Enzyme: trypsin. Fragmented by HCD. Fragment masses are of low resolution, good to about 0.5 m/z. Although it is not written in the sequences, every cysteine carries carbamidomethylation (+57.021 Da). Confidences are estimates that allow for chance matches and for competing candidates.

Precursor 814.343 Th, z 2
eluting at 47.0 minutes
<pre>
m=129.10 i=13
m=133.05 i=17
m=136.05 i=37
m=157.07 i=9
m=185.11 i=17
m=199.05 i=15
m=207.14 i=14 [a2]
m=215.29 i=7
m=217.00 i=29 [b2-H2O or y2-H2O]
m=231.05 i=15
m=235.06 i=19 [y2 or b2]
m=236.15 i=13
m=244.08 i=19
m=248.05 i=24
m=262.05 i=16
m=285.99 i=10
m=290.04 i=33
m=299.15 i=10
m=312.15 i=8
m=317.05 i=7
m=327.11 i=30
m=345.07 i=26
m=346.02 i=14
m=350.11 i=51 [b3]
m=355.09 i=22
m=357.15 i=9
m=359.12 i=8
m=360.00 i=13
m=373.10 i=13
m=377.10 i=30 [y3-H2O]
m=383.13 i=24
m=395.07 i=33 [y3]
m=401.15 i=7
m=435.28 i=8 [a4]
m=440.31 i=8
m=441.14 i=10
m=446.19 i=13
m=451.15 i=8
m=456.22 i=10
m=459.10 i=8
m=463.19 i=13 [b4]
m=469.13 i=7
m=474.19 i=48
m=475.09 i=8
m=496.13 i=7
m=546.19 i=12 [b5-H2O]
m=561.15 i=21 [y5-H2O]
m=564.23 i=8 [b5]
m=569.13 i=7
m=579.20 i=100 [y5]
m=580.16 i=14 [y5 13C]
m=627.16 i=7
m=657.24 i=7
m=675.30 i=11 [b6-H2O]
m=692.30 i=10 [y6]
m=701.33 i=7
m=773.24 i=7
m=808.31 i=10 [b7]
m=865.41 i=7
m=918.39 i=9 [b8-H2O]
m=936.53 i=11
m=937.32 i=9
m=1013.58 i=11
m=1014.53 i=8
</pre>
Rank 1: YADLTEDQLPSCES 99%
Chemical formula: C67H102N16O29S
Share of listed intensity explained: 38%
Bonds covered: 7 of 13
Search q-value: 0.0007
Measured neutral mass: 1626.671 Da
Specificity: one end was not made by the enzyme
Residues the ladder does not order: Y1-D3, E6-D7, P10-S11, C12-S14